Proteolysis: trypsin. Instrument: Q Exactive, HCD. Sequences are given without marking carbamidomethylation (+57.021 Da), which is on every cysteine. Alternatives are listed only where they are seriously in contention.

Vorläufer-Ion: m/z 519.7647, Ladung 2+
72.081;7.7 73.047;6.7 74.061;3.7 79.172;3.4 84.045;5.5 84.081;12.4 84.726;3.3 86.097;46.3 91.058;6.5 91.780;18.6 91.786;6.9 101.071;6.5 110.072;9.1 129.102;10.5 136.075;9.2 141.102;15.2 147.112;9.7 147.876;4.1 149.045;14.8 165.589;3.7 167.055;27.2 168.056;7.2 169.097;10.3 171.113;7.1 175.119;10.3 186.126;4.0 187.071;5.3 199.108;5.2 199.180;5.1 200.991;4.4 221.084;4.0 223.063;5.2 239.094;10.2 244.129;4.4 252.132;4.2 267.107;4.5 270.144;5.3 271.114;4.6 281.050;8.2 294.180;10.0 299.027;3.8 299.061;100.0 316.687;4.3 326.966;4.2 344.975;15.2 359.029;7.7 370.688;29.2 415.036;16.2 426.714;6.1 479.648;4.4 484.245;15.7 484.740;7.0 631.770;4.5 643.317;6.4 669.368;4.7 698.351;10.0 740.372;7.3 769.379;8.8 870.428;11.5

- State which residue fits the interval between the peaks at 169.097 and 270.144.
  The gap equals 101.047 and corresponds to threonine (T), which has a residue mass of 101.048.

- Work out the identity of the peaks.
  175.119 (y1 +R), 698.351 (y6), 769.379 (y7 +A), 870.428 (y8 +T), 484.245 (y9^2+ +P), 169.097 (b2 +AP), 270.144 (b3 +T), 426.714 (y8-18^2+), 252.132 (b3-18), 141.102 (a2), 74.061 (imm(T))

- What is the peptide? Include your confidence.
  APTASSFTTR
Estimated confidence: 99%

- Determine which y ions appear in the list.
  y1, y6, y7, y8 and y9.